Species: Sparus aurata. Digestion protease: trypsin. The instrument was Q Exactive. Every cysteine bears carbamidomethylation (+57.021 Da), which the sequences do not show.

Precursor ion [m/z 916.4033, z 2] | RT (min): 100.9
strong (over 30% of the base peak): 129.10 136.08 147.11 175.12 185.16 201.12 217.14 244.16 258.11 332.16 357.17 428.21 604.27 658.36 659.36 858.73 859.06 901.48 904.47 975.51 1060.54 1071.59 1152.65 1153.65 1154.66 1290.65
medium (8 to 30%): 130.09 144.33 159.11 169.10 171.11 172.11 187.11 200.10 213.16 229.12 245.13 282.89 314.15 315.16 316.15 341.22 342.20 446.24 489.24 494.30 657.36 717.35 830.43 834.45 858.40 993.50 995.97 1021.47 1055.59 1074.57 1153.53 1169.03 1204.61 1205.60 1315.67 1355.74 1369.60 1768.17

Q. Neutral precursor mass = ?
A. 1830.792 Da, obtained as 2 × (m/z − 1.00728).

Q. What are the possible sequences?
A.
#1 MLSMSECYILDNGGNK (confidence 99%)

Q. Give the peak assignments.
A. 129.10 [y1-H2O], 130.09 [y1-NH3], 136.08 [immonium Y], 147.11 [y1], 217.14 [a2], 245.13 [b2], 314.15 [b3-H2O], 332.16 [b3], 342.20 [internal ILD], 489.24 [y5], 604.27 [y6], 717.35 [y7], 830.43 [y8], 993.50 [y9], 1153.53 [y10], 1369.60 [y12]

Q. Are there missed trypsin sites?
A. The peptide contains none.